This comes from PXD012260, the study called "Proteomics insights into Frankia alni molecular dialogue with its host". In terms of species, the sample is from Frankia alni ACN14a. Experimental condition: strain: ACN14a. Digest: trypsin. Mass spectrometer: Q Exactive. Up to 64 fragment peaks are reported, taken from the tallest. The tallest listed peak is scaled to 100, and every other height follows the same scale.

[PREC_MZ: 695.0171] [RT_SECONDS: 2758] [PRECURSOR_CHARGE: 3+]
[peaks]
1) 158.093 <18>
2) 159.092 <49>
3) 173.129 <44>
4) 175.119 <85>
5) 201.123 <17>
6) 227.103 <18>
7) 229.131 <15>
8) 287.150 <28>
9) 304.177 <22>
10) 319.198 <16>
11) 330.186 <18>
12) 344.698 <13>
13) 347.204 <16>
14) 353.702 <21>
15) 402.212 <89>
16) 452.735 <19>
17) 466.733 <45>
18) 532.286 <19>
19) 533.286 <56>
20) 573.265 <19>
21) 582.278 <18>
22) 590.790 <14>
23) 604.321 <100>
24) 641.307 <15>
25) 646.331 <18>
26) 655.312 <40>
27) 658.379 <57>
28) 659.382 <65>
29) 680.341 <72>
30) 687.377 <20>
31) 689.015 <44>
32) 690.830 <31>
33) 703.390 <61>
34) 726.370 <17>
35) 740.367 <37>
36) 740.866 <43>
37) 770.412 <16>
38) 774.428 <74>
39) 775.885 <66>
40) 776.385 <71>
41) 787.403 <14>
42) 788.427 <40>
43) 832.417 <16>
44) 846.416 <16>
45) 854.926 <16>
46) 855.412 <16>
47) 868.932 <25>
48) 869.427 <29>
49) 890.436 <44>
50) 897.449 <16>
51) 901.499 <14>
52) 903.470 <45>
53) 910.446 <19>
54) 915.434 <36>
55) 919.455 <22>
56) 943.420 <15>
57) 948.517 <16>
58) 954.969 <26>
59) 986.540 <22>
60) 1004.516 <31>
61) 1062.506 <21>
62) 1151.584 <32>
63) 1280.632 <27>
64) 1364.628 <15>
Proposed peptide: FRVERDEFTEAVAWTAR (confident, 99%)
Mods: none; Chemical formula: C93H139N27O28; Intensity explained: 68%; Backbone bonds with an ion: 14 of 16; Measured neutral mass: 2082.029 Da; Order taken from the database: F1-R2, V3-E4
Marked peaks: 604.321 = y5 | 402.212 = b6 2+ | 175.119 = y1 | 774.428 = y7 | 776.385 = y13 2+ | 775.885 = b13 2+ | 703.390 = y6 | 533.286 = y4 | 159.092 = imm. W | 466.733 = b7 2+ | 903.470 = y8 | 689.015 = prec-H2O 3+ | 890.436 = y15 2+ | 740.866 = b12 2+ iso1 | 655.312 = b10 2+ | 740.367 = b12 2+ | 915.434 = b7-NH3 | 1151.584 = y10 | 1004.516 = y9 | 690.830 = b11 2+ | 869.427 = b14 2+ iso1 | 287.150 = b2-NH3 | 1280.632 = y11 | 954.969 = b16 2+ | 868.932 = b14 2+ | 304.177 = b2 | 919.455 = b15 2+ | 1062.506 = b8-NH3 | 910.446 = b15-H2O 2+ | 532.286 = b4 | 582.278 = b9-NH3 2+ | 158.093 = y1-NH3 | 347.204 = y3 | 229.131 = y2-NH3 | 590.790 = b9 2+ | 344.698 = b5 2+